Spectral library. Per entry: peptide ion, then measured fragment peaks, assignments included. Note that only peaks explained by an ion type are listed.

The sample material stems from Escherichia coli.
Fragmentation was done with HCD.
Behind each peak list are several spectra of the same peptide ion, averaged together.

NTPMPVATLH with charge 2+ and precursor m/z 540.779
156.077	86	y1
188.103	75	a2
198.087	5	b2-H2O
199.071	5	b2-NH3
216.098	32	b2
251.150	4	y2-H2O
268.165	31	PVA internal
269.160	23	y2
295.140	6	b3-H2O
296.124	4	b3-NH3
319.187	29	y6++
369.213	26	PVAT internal
370.208	22	y3
423.235	5	y4-H2O
425.221	9	PMPV internal
441.246	30	y4
482.298	21	PVATL internal
496.258	9	PMPVA internal
619.355	9	y6-H2O
637.366	100	y6
768.407	9	y7
865.460	19	y8
Conf.: firm

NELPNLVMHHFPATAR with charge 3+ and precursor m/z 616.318
102.055	17	imm. E
110.072	19	imm. H
120.081	21	imm. F
175.119	28	y1
185.165	18	LV-CO internal
212.103	40	PN internal
213.160	8	LV internal
216.098	53	a2
226.083	25	b2-H2O
228.134	9	NL internal
244.093	100	b2
322.176	15	ELP-H2O internal
340.187	9	ELP internal
357.177	34	b3
424.257	16	PNLV internal
468.743	10	y8++
515.294	62	y5
583.801	10	y10++
640.342	9	y11++
662.363	37	y6
692.355	11	PNLVMH internal
697.361	15	y12++
745.889	67	y13++
746.391	95	y13++ 13C
799.422	59	y7
802.430	15	y14++
936.480	40	y8
1067.520	47	y9
1166.592	16	y10
Conf.: firm

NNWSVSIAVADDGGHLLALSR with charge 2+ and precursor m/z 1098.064
159.092	42	imm. W
175.119	28	y1
212.067	19	b2-NH3
229.093	90	b2
262.151	16	y2
301.129	7	NW internal
367.136	12	DGGH internal
375.236	14	y3
387.179	10	a3
398.146	12	b3-NH3
415.172	58	b3
446.272	26	y4
484.193	33	b4-H2O
485.183	16	b4-NH3
502.205	21	b4
559.357	17	y5
583.262	20	b5-H2O
670.297	11	b6-H2O
672.441	10	y6
923.545	64	y9
1038.567	44	y10
1153.594	42	y11
1224.634	84	y12
1323.704	57	y13
1394.741	100	y14
1507.825	27	y15
1594.855	71	y16
1693.924	15	y17
1780.955	22	y18
Conf.: firm

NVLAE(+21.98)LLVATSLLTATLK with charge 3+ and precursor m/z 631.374
129.102	15	y1-H2O
130.087	11	y1-NH3
147.113	19	y1
186.124	100	a2
214.119	28	b2
260.197	10	y2
327.203	5	b3
359.192	9	VATS internal
361.246	7	y3
399.262	8	LLTA internal
432.283	5	y4
533.331	9	y5
549.266	4	b5
634.353	4	a6
646.415	10	y6
662.348	6	b6
747.437	9	a7
775.432	11	b7
846.514	12	a8
874.506	6	b8
Conf.: firm